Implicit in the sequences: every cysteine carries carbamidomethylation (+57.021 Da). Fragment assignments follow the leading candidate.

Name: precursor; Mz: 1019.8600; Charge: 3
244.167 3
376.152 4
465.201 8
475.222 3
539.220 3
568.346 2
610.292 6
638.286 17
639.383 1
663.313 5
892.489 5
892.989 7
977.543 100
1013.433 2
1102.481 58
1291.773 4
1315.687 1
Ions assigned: 244.167 is y2 +PK, 568.346 is y5 +PLN, 639.383 is y6 +A, 1291.773 is y12, 892.489 is y16++, 977.543 is y18++ +VA, 892.989 is y16++ isotope
Candidates, best first:
- (+43.01)-HTFYNELRVAPEEHPVLLTEAPLNPK	uncertain, 60%
- something else	uncertain, 40%
Precursor neutral mass: 3056.558 Da

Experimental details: The sample comes from Homo sapiens. Fragmentation type: HCD.